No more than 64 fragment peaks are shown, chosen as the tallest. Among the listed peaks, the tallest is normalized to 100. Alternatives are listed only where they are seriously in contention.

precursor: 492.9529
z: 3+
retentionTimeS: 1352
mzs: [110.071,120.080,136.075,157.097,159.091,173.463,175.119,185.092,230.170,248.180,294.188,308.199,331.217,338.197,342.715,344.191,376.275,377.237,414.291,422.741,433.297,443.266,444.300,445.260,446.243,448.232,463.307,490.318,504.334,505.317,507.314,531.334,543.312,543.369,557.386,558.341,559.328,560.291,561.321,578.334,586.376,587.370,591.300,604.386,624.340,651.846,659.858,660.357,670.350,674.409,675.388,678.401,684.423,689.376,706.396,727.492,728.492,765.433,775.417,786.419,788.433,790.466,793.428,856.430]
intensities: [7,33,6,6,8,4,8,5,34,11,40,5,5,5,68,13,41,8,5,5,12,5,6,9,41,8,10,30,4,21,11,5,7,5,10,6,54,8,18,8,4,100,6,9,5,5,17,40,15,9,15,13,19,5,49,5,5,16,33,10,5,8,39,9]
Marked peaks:
- 120.080: imm(F)
- 157.097: internal SP-CO
- 185.092: internal SP
- 230.170: intact tag
- 294.188: y3(2+)
- 331.217: b1
- 342.715: y4(2+)
- 376.275: y1
- 446.243: b2
- 490.318: y2
- 531.334: a3
- 559.328: b3
- 587.370: y3
- 678.401: a4
- 684.423: y4
- 706.396: b4
- 765.433: a5
- 775.417: b5-H2O
- 793.428: b5
Possible identities:
* (tmt)-TDLFSPPNK(tmt) 99%
PTMs: a TMT 6/10/11-plex tag on the N-terminus and a TMT 6/10/11-plex tag on K9; Calculated monoisotopic mass: 1475.8390 Da; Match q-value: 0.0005; From protein: Nucleoporin NUP145 (NUP145, G0SAK3); Position in protein: 741-749; Neutral mass: 1475.837 Da; Residues whose order the peaks leave open: none

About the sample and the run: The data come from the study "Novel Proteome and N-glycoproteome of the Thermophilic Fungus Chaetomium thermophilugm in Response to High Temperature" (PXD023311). Source species: Thermochaetoides thermophila. The sample: strain: CGMCC 3.17990; material: mycelium; medium: CCM medium; time: 3 days growth; temperature: 30, 50 and 55 °C mixed in one TMT set; fraction: 13. Proteolysis: trypsin. Fragmentation: HCD; instrument: Q Exactive Plus.